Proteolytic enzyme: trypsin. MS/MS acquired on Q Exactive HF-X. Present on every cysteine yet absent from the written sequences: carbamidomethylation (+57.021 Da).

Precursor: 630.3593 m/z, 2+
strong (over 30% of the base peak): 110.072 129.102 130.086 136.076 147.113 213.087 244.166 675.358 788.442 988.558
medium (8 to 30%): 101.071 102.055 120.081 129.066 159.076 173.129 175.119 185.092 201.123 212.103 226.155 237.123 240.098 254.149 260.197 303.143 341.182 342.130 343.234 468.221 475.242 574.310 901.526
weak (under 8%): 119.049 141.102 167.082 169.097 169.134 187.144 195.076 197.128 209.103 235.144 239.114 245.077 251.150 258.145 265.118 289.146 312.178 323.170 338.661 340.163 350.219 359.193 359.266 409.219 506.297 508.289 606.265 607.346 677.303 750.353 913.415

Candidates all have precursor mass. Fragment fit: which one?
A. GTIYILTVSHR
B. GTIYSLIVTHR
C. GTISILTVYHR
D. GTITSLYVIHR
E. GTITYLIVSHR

Answer: C
b and y ion matches: 4 for A, 4 for B, 10 for C, 4 for D and 4 for E.

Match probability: 99%
Annotated peaks: 110.072 is imm H | 136.076 is imm Y | 159.076 is b2 | 173.129 is internal IS-CO | 175.119 is y1 | 201.123 is internal IS | 244.166 is a3 | 254.149 is b3-H2O | 312.178 is y2 | 341.182 is b4-H2O | 359.193 is b4 | 475.242 is y3 | 574.310 is y4 | 675.358 is y5 | 788.442 is y6 | 901.526 is y7 | 988.558 is y8